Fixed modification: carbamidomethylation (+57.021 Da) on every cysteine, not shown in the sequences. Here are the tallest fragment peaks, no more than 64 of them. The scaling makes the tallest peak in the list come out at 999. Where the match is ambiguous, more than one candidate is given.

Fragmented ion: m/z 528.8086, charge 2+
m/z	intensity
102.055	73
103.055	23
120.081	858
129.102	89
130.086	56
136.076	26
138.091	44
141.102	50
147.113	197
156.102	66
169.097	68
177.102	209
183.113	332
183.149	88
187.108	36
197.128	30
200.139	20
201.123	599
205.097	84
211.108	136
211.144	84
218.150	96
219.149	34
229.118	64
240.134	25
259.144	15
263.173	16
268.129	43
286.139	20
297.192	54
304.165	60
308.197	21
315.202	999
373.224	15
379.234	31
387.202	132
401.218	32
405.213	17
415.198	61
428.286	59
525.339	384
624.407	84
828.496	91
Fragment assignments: 147.113 -> y1 +K | 218.150 -> y2 +A | 315.202 -> y3 +P | 428.286 -> y4 +L | 525.339 -> y5 +P | 263.173 -> y5++ | 624.407 -> y6 +V | 828.496 -> y8 +GF | 229.118 -> b2 +EV | 286.139 -> b3 +G | 129.102 -> y1-H2O | 130.086 -> y1-NH3 | 200.139 -> y2-H2O | 297.192 -> y3-H2O | 211.108 -> b2-H2O | 268.129 -> b3-H2O | 415.198 -> b4-H2O | 102.055 -> a1 | 201.123 -> a2 | 141.102 -> PA-CO internal | 169.097 -> PA internal | 177.102 -> GF-CO internal | 183.149 -> PL-CO internal | 197.128 -> VP internal | 205.097 -> GF internal | 211.144 -> PL internal | 304.165 -> VGF internal | 308.197 -> PLP internal | 379.234 -> PLPA internal | 401.218 -> GFVP internal | 120.081 -> imm. F
Assignment: EVGFVPLPAK - secure, 99%
PTMs: none
Chemical formula: C51H81N11O13
Error: +1.1 ppm
Intensity explained: 86%
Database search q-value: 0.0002
Protein: Protein SphX (sphX, P39665)
Observed mass: 1055.603 Da
Order taken from the database: E1-V2

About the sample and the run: Sample from Synechococcus elongatus PCC 7942 = FACHB-805. Sample details: strain: PCC 7942; material: isolated thylakoid membranes; genotype: wild type; medium: BG11; treatment: growth light (40 µmol photons m-2 s-1); time: 14 days. The digesting enzyme was trypsin. MS/MS acquired on Q Exactive.